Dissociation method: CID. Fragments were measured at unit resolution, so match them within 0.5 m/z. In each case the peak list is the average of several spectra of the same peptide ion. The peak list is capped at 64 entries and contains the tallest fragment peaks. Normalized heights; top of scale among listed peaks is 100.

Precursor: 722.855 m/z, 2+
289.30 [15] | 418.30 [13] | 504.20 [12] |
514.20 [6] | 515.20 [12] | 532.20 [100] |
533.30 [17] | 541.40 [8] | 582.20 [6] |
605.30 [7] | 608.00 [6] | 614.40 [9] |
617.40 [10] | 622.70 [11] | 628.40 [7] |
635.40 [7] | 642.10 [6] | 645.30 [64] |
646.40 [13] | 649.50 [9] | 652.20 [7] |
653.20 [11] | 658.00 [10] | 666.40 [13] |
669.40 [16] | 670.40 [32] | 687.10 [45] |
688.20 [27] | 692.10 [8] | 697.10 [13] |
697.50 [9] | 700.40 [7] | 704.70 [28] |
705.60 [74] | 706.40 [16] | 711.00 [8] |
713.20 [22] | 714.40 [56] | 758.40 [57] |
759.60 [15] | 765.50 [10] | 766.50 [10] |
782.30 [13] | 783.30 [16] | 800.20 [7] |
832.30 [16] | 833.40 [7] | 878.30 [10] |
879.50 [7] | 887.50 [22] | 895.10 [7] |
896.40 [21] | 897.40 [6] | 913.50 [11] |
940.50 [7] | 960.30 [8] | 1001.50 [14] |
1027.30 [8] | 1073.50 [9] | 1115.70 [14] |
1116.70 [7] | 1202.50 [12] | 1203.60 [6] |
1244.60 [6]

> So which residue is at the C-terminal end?
Arginine, symbol R.

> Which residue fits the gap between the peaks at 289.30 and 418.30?
Spacing 129.00 -> glutamate (E), residue mass 129.04.

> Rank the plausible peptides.
ISENNELLNENR, 0.99

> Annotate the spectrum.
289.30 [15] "y2" | 418.30 [13] "y3" | 504.20 [12] "unknown" |
514.20 [6] "y4-H2O" | 515.20 [12] "y4-NH3" | 532.20 [100] "y4" |
533.30 [17] "y4 isotope" | 541.40 [8] "unknown" | 582.20 [6] "unknown" |
605.30 [7] "unknown" | 608.00 [6] "unknown" | 614.40 [9] "unknown" |
617.40 [10] "unknown" | 622.70 [11] "y10 2+" | 628.40 [7] "y5-NH3" |
635.40 [7] "unknown" | 642.10 [6] "unknown" | 645.30 [64] "y5" |
646.40 [13] "y5 isotope" | 649.50 [9] "unknown" | 652.20 [7] "unknown" |
653.20 [11] "unknown" | 658.00 [10] "unknown" | 666.40 [13] "y11 2+" |
669.40 [16] "unknown" | 670.40 [32] "unknown" | 687.10 [45] "b6" |
688.20 [27] "unknown" | 692.10 [8] "unknown" | 697.10 [13] "unknown" |
697.50 [9] "unknown" | 700.40 [7] "unknown" | 704.70 [28] "unknown" |
705.60 [74] "unknown" | 706.40 [16] "unknown" | 711.00 [8] "unknown" |
713.20 [22] "unknown" | 714.40 [56] "unknown" | 758.40 [57] "y6" |
759.60 [15] "y6 isotope" | 765.50 [10] "unknown" | 766.50 [10] "unknown" |
782.30 [13] "b7-H2O" | 783.30 [16] "b7-NH3" | 800.20 [7] "unknown" |
832.30 [16] "unknown" | 833.40 [7] "unknown" | 878.30 [10] "unknown" |
879.50 [7] "unknown" | 887.50 [22] "y7" | 895.10 [7] "unknown" |
896.40 [21] "b8-NH3" | 897.40 [6] "b8-NH3 isotope" | 913.50 [11] "b8" |
940.50 [7] "unknown" | 960.30 [8] "unknown" | 1001.50 [14] "y8" |
1027.30 [8] "unknown" | 1073.50 [9] "unknown" | 1115.70 [14] "unknown" |
1116.70 [7] "unknown" | 1202.50 [12] "unknown" | 1203.60 [6] "unknown" |
1244.60 [6] "y10"

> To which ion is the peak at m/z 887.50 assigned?
The peak at m/z 887.50 comes from y7, that is, the last 7 residues (ELLNENR), charge 1+.

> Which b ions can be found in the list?
b6 and b8.

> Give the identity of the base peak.
You are looking at y4 at m/z 532.20, which corresponds to the last 4 residues (NENR), charge 1+.